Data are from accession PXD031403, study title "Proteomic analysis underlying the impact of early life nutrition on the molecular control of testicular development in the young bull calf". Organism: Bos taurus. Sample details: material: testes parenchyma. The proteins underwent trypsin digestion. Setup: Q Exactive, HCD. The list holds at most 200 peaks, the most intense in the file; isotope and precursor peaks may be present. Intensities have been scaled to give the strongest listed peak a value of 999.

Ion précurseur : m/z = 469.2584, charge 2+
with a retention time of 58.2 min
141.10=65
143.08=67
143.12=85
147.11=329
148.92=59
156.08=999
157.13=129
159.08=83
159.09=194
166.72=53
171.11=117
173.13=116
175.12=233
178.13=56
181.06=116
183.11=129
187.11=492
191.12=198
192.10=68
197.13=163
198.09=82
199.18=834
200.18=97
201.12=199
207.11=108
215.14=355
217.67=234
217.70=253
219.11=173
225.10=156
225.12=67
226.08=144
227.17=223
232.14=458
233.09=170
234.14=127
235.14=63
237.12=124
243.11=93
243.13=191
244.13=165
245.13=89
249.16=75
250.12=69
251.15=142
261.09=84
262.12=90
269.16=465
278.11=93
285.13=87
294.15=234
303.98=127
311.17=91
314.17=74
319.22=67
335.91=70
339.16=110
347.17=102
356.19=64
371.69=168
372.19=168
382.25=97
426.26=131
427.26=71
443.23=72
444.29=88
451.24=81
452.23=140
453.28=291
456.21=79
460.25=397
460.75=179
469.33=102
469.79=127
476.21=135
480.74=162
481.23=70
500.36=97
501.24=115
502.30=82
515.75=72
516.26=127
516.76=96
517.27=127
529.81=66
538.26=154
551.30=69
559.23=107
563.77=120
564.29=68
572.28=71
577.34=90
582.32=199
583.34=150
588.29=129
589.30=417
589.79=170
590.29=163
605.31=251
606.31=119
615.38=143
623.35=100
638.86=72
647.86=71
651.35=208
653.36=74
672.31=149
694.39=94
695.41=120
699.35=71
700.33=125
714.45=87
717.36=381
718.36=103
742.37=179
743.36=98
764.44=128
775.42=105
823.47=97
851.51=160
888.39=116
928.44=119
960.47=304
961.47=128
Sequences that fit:
#1 QNLEAILH, firm
Formula: C41H68N12O13 | Theoretical neutral mass: 936.5029 Da | Precursor mass error: -0.7 ppm | Intensity explained: 21% | Bond coverage: 6 of 7 | Protein match: Laminin subunit gamma 3 (LAMC3, F1N0T1) | Measured neutral mass: 936.502 Da | Termini: one end was not made by the enzyme | Order not shown by the fragments: Q1-N2
Annotated peaks: y1 156.08, b2-H2O 225.10, b2-NH3 226.08, b2 243.11, y2-H2O 251.15, y2 269.16, int LEA 314.17, b3-NH3 339.16, b3 356.19, y3 382.25, int LEAI 427.26, y4 453.28, precursor-H2O(2+) 460.25, precursor-H2O(2+) iso1 460.75, b5-H2O 538.26, y5 582.32, b6-H2O 651.35, y6 695.41, b7-H2O 764.44